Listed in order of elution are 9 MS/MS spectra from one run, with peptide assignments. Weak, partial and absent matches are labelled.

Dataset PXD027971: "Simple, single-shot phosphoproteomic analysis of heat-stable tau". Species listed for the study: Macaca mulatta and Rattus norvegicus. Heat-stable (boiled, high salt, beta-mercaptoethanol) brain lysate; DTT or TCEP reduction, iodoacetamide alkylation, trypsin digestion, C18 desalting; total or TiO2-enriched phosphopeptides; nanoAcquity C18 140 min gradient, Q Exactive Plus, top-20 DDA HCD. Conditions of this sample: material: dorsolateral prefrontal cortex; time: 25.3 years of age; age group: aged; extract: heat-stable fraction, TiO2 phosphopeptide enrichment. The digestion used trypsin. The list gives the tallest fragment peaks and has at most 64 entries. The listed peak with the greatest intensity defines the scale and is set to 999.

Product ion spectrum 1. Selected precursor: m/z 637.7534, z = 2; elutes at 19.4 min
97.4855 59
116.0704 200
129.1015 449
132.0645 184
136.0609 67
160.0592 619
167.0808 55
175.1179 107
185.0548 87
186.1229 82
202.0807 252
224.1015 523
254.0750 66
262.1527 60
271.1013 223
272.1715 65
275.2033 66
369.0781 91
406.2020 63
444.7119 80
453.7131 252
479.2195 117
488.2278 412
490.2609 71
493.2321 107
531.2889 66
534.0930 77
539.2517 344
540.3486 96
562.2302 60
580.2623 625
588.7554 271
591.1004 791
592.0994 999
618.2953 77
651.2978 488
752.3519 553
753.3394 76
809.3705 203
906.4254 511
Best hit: SNS(ph)PGTASSGSSR - 99%
Modified residues: phosphorylation on S3 | Formula: C44H76N17O25P | Intensity explained: 46% | Protein: Zinc finger C2HC domain-containing protein 1A (ZC2HC1A, F7G6Q9) | Observed mass: 1273.492 Da
Marked peaks:
175.1179	y1
185.0548	b2-NH3
202.0807	b2
262.1527	y2
271.1013	b3-H3PO4
369.0781	b3
406.2020	y4
444.7119	y10-H2O^2
453.7131	y10^2
488.2278	y11-H3PO4^2
493.2321	y5
580.2623	y6
588.7554	prec-H3PO4^2
651.2978	y7
752.3519	y8
809.3705	y9
906.4254	y10

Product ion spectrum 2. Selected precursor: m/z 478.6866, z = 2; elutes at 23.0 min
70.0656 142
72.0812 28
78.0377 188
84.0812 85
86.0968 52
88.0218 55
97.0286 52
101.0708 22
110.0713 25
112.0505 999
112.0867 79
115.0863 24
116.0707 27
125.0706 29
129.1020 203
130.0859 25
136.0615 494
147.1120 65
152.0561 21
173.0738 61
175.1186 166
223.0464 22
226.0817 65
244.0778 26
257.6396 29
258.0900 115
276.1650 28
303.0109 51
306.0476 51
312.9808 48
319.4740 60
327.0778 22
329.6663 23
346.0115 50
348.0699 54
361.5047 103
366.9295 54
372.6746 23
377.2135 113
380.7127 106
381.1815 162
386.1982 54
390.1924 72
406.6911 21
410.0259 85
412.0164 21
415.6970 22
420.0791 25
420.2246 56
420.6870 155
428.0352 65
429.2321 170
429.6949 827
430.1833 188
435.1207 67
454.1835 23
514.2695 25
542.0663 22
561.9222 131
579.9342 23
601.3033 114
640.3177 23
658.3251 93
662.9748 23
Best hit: S(ph)MGSHTTR - 99%
Modified residues: phosphorylation on S1 | Formula: C33H58N13O16PS | Intensity explained: 26% | Protein: CDC42 effector protein 4 (CDC42EP4, F7F354) | Observed mass: 955.359 Da
Marked peaks:
110.0713	imm(H)
112.0867	imm(R-NH3)
175.1186	y1
257.6396	y4^2
258.0900	b3-H3PO4
276.1650	y2
329.6663	y6^2
377.2135	y3
429.6949	prec-H3PO4^2
514.2695	y4
601.3033	y5
640.3177	y6-H2O
658.3251	y6

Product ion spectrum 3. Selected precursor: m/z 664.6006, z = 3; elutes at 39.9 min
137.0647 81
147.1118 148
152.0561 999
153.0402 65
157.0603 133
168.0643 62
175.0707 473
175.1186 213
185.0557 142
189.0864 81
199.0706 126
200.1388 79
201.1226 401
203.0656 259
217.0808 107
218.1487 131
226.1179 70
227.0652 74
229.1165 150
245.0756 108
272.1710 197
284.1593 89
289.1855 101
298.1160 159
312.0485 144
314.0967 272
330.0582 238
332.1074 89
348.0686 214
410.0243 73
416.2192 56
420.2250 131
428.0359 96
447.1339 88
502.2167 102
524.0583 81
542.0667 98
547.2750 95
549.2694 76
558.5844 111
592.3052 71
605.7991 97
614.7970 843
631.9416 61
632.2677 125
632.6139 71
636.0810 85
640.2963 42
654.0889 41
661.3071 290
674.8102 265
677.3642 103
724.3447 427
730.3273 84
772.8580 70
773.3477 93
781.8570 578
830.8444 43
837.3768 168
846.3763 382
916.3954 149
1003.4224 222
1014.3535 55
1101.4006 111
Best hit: DSEDVS(ph)ERDSDKEMAAK - 90%; alternatively DSEDVSERDS(ph)DKEMAAK - 10%
Positional isomers that this scan does not fully resolve.
Modified residues: phosphorylation on S6 | Formula: C74H123N22O38PS | Intensity explained: 39% | Observed mass: 1990.780 Da
Marked peaks for the first candidate:
147.1118	y1
175.0707	a2
185.0557	b2-H2O
200.1388	y2-H2O
201.1226	y2-NH3
203.0656	b2
218.1487	y2
289.1855	y3
314.0967	b3-H2O
332.1074	b3
420.2250	y4
447.1339	b4
549.2694	y5
631.9416	prec-H3PO4^3
640.2963	y11^2
674.8102	y12-H3PO4^2
677.3642	y6
724.3447	y13-H3PO4^2
781.8570	y14-H3PO4^2
830.8444	y14^2
846.3763	y15-H3PO4^2

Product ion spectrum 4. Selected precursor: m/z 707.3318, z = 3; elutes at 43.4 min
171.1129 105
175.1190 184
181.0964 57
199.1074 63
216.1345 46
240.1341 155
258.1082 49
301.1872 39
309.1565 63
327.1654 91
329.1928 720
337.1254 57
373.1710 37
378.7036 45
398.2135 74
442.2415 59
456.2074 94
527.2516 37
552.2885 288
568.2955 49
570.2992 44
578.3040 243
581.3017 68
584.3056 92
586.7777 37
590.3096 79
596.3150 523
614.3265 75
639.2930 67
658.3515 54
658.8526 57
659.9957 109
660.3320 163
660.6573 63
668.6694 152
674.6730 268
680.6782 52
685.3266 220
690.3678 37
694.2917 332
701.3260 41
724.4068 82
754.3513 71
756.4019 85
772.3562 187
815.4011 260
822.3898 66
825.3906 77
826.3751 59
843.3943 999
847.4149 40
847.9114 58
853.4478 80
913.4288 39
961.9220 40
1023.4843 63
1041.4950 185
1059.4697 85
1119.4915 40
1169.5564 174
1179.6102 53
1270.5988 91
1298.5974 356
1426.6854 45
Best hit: RVGEQDSAPTQEKPTS(ph)PGR - 98%
Modified residues: phosphorylation on S16 | Formula: C83H139N28O35P | Intensity explained: 78% | Observed mass: 2118.974 Da
Marked peaks:
171.1129	int. PT-CO
175.1190	y1
181.0964	int. PT-H2O
199.1074	int. PT
258.1082	int. EQ
309.1565	int. PTQ-H2O
327.1654	int. PTQ
329.1928	y3
398.2135	y4-H3PO4
442.2415	b4
456.2074	int. PTQE
552.2885	b5-H2O
570.2992	b5
584.3056	int. PTQEK
590.3096	y11-H3PO4^2
596.3150	y6-H3PO4
639.2930	y11^2
674.6730	prec-H3PO4^3
685.3266	b6
694.2917	y6
701.3260	prec-H2O^3
724.4068	y7-H3PO4
754.3513	b7-H2O
772.3562	b7
815.4011	a8
822.3898	y7
825.3906	b8-H2O
826.3751	b8-NH3
843.3943	b8
847.4149	b16-H3PO4^2
847.9114	b16-H3PO4^2+i
853.4478	y8-H3PO4
1023.4843	b10-H2O
1041.4950	b10
1169.5564	b11
1179.6102	y11-H3PO4
1270.5988	a12
1298.5974	b12
1426.6854	b13

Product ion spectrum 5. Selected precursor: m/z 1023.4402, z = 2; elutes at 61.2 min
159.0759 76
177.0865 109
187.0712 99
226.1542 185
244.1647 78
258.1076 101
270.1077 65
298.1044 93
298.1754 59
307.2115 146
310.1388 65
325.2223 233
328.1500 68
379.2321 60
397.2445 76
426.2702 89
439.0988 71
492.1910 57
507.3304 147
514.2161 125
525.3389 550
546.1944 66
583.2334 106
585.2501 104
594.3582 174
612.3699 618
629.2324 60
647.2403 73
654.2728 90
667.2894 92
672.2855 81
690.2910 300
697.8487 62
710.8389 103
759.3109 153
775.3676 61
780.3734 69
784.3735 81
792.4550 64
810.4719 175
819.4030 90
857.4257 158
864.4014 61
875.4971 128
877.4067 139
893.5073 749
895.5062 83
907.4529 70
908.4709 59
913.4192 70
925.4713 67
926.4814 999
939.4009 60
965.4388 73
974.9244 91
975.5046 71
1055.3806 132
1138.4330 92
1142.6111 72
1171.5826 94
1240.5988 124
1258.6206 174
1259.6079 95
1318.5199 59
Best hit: KPVTVSPTT(ph)PTS(ph)PTEGEAS - 90%; alternatively KPVTVSPTT(ph)PT(ph)SPTEGEAS - 10%
Positional isomers that this scan does not fully resolve.
Modified residues: phosphorylation on T9 and phosphorylation on S12 | Formula: C80H134N20O38P2 | Intensity explained: 55% | Observed mass: 2044.866 Da
Marked peaks for the first candidate:
159.0759	y2-H2O
177.0865	y2
187.0712	int. EG
226.1542	b2
258.1076	int. GEA
298.1754	int. PVT
307.2115	b3-H2O
310.1388	int. PTE-H2O
325.2223	b3
328.1500	int. PTE
397.2445	int. PVTV
426.2702	b4
492.1910	y5
507.3304	b5-H2O
514.2161	int. PTEGE
525.3389	b5
585.2501	int. PTEGEA
594.3582	b6-H2O
612.3699	b6
672.2855	y7-H2O
690.2910	y7
759.3109	y8-H3PO4
792.4550	b8-H2O
810.4719	b8
893.5073	b9-H3PO4
1055.3806	y10
1138.4330	y11-H3PO4
1171.5826	b11-H2O

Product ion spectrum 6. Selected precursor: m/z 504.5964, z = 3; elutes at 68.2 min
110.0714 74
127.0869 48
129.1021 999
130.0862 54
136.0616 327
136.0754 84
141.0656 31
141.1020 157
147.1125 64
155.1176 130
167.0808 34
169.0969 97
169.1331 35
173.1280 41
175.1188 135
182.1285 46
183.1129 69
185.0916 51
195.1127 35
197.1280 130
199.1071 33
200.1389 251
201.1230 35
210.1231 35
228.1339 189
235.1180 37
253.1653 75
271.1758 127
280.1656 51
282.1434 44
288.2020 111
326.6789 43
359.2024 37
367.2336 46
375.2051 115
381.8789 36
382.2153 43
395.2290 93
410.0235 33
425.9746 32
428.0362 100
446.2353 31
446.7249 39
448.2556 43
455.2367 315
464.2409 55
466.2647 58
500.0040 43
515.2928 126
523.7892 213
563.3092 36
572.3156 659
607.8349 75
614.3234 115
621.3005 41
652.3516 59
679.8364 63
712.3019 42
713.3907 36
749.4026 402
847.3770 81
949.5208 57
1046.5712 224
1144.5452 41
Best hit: AKAPPSLPHS(ph)ASLR - 60%; alternatively AKAPPSLPHSAS(ph)LR - 35%
Positional isomers that this scan does not fully resolve.
Observed mass: 1510.767 Da
Marked peaks for the first candidate:
110.0714	imm(H)
127.0869	b3-H2O^2
141.1020	int. AP-CO
167.0808	int. PS-H2O
169.0969	int. AP
173.1280	int. SL-CO
175.1188	y1
182.1285	b2-H2O
183.1129	b2-NH3
185.0916	int. PS
195.1127	int. PP
200.1389	b2
201.1230	int. SL
235.1180	int. PH
253.1653	b3-H2O
271.1758	b3
282.1434	int. PPS
288.2020	y2
326.6789	y6-H3PO4^2
375.2051	y7-H3PO4^2
395.2290	int. PPSL
448.2556	b5-NH3
515.2928	y5-H3PO4
523.7892	y10-H3PO4^2
572.3156	y11-H3PO4^2
607.8349	y12-H3PO4^2
621.3005	y11^2
652.3516	y6-H3PO4
749.4026	y7-H3PO4
847.3770	y7
949.5208	y9-H3PO4
1046.5712	y10-H3PO4
1144.5452	y10

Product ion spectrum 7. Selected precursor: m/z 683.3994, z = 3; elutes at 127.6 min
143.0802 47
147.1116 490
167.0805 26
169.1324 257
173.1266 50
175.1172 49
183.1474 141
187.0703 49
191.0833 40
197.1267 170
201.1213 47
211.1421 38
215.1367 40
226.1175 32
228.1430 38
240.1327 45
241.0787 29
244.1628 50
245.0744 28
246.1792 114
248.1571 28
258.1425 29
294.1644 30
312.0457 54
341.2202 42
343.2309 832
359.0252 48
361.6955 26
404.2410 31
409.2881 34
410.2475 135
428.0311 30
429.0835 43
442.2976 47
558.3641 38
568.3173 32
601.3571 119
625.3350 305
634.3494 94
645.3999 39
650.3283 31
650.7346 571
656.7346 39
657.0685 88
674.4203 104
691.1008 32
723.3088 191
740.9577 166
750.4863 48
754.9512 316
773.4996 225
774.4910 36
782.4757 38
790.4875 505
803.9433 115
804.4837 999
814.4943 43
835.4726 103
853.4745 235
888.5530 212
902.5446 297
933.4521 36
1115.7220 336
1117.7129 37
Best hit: RALS(ph)SAGPIPIRPPIVPVK - 70%; alternatively RALSS(ph)AGPIPIRPPIVPVK - 25%
Positional isomers that this scan does not fully resolve.
Observed mass: 2047.176 Da
Marked peaks for the first candidate:
147.1116	y1
169.1324	int. VP-CO
183.1474	int. PI-CO
197.1267	int. VP
211.1421	int. PI
226.1175	int. AGP
228.1430	b2
246.1792	y2
341.2202	b3
343.2309	y3
361.6955	b8-H3PO4^2
410.2475	b4-H3PO4
442.2976	y4
558.3641	y10^2
568.3173	b6-H3PO4
601.3571	b12-H3PO4^2
625.3350	b7-H3PO4
650.7346	prec-H3PO4^3
723.3088	b7
754.9512	b15-H3PO4^2
803.9433	b15^2
804.4837	b16-H3PO4^2
835.4726	b9-H3PO4
853.4745	b16^2
888.5530	y8-NH3
902.5446	b18-H3PO4^2
933.4521	b9
1115.7220	y10

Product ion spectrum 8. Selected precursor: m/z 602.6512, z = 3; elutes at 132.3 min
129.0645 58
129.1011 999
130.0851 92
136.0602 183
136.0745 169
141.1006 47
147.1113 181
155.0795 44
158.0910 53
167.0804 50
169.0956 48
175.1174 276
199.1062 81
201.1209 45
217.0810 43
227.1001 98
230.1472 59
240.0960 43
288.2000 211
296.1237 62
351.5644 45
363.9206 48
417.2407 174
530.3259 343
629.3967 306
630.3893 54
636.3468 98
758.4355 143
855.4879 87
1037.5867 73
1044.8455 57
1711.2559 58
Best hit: TKLEQALS(ph)PEVLELR - 98%
Modified residues: phosphorylation on S8 | Formula: C76H133N20O28P | Intensity explained: 40% | Protein: BolA-like protein 1 (BOLA1, F7FGU2) | Observed mass: 1804.932 Da
Marked peaks:
158.0910	y1-NH3
175.1174	y1
230.1472	b2
288.2000	y2
417.2407	y3
530.3259	y4
629.3967	y5
758.4355	y6
855.4879	y7
1037.5867	y9-H3PO4

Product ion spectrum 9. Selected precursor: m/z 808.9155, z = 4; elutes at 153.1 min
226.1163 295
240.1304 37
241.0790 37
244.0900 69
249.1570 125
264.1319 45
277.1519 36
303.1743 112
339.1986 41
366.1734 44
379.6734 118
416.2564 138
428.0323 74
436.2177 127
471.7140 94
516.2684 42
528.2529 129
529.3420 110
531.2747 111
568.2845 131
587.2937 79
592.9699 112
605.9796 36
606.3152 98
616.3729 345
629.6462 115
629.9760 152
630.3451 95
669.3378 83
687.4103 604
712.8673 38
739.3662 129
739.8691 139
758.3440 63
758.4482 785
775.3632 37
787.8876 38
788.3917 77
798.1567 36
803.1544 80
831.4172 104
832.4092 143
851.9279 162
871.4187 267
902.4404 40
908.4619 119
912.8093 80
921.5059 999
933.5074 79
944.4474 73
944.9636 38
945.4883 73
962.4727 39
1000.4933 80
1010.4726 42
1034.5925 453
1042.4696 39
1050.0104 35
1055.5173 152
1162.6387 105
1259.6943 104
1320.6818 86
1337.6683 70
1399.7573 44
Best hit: TLPSPPPEEAHLPLAGQAS(ph)PQLYAASLLQR - 75%; alternatively TLPS(ph)PPPEEAHLPLAGQASPQLYAASLLQR - 10%
Positional isomers that this scan does not fully resolve.
Observed mass: 3231.633 Da
Marked peaks for the first candidate:
226.1163	int. PQ
249.1570	int. LY-CO
277.1519	int. LY
303.1743	y2
339.1986	int. PQL
416.2564	y3
529.3420	y4
616.3729	y5
630.3451	y11^2
687.4103	y6
758.4482	y7
921.5059	y8
933.5074	y18-H3PO4^2
945.4883	y26^3
1034.5925	y9
1162.6387	y10
1259.6943	y11
1399.7573	y13-H3PO4